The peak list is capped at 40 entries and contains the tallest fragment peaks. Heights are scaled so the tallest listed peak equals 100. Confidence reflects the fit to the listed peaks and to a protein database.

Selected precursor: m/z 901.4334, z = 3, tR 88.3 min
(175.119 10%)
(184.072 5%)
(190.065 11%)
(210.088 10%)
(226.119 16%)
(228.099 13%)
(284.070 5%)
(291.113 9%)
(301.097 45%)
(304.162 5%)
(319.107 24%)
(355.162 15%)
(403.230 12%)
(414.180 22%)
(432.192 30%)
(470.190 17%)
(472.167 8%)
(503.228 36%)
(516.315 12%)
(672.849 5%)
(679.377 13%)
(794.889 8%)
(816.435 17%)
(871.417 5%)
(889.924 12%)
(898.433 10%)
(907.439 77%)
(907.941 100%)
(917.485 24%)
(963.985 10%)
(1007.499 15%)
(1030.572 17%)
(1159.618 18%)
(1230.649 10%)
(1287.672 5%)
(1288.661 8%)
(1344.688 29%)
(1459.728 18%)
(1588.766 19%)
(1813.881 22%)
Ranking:
- [Carbamidomethyl]-C[Carbamidomethyl]TLAWSLPQEDGGAEITHYIVER (75%)
Measured neutral mass: 2701.278 Da
Assignments: y1 175.119, y2 304.162, y3 403.230, y4 516.315, y5 679.377, y6 816.435, y7 917.485, y8 1030.572, y9 1159.618, y10 1230.649, y11 1287.672, y12 1344.688, y12++ 672.849, y13 1459.728, y14 1588.766, y14++ 794.889, y16 1813.881, y16++ 907.439, y17++ 963.985, y18++ 1007.499, b2 319.107, b3 432.192, b4 503.228, y16-H2O++ 898.433, b2-H2O 301.097, b3-H2O 414.180, b7-H2O 871.417, a1 190.065, a2 291.113, internal-PQ 226.119, internal-PQE 355.162, internal-PQED 470.190, y16++ 13C 907.941

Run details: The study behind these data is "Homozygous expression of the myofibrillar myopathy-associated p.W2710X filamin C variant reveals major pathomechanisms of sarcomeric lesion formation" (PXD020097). Sample: Mus musculus. The sample: material: soleus muscle fiber sarcoplasm, laser-microdissected; extract: tryptic digest. Enzyme used for proteolysis: trypsin. These spectra were measured on Q Exactive.